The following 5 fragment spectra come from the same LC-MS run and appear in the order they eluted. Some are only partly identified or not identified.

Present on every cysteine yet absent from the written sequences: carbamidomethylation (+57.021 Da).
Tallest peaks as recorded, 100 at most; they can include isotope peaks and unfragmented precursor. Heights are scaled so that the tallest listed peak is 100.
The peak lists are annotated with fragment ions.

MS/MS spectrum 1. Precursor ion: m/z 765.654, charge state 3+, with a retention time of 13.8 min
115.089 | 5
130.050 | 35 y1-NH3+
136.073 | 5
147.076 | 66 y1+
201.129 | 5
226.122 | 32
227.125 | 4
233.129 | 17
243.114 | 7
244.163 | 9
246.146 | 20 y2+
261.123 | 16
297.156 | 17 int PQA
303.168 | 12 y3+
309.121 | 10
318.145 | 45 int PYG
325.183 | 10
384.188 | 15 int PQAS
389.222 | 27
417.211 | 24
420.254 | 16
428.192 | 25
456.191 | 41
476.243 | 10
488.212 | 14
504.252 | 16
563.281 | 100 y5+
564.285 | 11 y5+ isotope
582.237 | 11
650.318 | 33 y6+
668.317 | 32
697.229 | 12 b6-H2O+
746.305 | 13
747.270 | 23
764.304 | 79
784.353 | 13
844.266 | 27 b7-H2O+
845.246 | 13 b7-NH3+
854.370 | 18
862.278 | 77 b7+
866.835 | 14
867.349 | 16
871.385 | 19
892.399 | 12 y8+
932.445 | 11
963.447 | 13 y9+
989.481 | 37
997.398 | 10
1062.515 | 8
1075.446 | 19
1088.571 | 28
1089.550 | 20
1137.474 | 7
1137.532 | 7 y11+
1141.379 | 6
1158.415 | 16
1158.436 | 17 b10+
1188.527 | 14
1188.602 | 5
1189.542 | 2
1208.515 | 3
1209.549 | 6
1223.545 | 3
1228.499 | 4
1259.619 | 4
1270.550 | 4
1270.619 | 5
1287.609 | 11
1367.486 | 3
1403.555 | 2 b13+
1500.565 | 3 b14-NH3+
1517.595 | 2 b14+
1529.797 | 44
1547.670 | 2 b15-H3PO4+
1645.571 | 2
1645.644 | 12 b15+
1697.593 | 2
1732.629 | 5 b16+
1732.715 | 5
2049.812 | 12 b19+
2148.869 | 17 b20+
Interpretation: QQSFS[Phospho]GM[Oxidation]PQASSANQSPYGVQ - low, 55%; else QQS[Phospho]FSGM[Oxidation]PQASSANQSPYGVQ - low, 40%

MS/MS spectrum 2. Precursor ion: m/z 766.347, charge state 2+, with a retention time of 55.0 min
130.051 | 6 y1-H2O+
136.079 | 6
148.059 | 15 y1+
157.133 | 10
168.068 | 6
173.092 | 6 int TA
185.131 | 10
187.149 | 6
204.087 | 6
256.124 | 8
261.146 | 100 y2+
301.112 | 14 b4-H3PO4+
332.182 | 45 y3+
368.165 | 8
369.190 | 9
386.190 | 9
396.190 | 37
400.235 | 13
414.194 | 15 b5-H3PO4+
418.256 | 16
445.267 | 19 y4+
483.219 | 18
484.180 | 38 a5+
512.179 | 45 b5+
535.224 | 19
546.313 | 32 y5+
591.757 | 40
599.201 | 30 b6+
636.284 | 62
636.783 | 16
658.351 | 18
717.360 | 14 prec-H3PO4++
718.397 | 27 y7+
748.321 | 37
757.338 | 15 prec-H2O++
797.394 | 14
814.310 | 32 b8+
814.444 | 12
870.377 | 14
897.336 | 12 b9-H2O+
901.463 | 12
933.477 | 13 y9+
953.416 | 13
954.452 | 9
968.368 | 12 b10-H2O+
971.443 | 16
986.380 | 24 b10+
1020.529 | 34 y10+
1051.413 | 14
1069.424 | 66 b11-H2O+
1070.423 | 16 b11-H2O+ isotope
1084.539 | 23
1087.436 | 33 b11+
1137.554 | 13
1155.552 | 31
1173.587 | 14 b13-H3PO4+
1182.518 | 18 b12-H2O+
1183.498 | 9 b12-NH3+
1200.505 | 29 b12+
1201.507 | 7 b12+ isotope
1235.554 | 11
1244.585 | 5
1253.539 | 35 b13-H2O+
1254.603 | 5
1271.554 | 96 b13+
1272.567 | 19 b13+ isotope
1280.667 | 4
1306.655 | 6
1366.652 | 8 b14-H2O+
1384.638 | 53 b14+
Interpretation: SSS[Phospho]GLSSQTATLALE - low, 50%; else SS[Phospho]SGLSSQTATLALE - very low, 25%; else S[Phospho]SSGLSSQTATLALE - very low, 20%

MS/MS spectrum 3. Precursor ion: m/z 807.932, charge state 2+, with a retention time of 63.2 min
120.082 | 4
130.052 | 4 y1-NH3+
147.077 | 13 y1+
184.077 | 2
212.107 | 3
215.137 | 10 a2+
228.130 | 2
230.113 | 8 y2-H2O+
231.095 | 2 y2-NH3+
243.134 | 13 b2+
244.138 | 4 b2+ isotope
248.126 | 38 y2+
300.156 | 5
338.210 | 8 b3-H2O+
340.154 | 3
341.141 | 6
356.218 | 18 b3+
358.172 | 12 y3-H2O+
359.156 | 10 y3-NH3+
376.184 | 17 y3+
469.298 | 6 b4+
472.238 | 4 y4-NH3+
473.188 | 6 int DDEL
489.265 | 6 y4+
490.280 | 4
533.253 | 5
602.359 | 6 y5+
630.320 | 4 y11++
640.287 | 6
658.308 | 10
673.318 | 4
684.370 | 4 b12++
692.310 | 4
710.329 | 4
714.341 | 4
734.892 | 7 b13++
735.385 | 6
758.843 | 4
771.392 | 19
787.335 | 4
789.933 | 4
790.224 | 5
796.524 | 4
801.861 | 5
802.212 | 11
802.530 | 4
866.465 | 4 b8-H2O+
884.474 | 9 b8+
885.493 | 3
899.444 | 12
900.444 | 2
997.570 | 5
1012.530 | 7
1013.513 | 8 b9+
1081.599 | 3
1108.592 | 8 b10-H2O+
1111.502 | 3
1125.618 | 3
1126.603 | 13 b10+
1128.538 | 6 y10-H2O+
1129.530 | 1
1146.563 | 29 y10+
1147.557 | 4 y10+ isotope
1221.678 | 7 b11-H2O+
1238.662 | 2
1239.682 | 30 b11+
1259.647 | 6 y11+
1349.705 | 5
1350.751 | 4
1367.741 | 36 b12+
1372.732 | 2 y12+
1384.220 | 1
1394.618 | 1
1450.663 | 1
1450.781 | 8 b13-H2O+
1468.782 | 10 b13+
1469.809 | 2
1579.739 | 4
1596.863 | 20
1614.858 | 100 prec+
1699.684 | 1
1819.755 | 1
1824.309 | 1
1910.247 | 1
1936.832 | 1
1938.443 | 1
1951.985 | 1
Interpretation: ELLIGKDDELLQTQ - high, 99%

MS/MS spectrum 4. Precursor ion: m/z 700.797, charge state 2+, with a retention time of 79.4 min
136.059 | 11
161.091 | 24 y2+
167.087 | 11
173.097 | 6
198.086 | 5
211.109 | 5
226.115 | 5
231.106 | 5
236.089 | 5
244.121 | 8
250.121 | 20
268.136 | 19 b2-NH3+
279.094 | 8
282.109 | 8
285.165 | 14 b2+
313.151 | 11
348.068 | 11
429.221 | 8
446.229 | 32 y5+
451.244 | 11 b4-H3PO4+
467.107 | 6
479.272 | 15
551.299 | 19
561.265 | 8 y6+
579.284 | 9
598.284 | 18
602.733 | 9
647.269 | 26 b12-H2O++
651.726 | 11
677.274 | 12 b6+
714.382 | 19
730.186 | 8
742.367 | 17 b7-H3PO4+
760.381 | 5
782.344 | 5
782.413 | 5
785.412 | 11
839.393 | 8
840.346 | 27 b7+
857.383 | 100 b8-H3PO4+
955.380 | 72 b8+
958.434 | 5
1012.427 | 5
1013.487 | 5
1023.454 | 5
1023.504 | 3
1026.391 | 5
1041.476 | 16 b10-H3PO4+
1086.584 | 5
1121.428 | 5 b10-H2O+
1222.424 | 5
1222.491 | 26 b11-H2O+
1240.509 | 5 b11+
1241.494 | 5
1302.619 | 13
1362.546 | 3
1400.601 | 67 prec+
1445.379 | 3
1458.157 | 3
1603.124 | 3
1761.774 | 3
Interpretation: RQPS[Phospho]GAYDPSTAA - high, 99%

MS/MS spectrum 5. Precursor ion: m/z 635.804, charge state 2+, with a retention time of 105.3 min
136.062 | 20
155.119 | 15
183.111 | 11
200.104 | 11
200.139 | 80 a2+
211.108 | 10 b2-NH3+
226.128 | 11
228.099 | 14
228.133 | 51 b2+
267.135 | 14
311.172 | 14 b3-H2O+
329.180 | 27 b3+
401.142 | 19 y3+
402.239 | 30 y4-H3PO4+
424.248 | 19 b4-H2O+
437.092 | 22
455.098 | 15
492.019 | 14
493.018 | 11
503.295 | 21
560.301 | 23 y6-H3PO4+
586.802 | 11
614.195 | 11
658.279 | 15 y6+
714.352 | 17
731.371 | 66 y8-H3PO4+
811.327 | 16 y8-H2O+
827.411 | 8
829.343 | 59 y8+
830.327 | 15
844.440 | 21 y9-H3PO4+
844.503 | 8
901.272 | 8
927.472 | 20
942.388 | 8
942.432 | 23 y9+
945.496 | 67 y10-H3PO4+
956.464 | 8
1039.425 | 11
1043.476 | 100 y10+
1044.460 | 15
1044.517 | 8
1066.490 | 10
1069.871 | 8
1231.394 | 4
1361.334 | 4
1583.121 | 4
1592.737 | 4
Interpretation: NITLGNGTVSS[Phospho]K - medium, 75%; else NITLGNGTVS[Phospho]SK - very low, 25%

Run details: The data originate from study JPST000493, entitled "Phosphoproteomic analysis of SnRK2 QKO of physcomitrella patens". The proteins had been digested by trypsin. The experiment used TripleTOF 5600 as its mass spectrometer.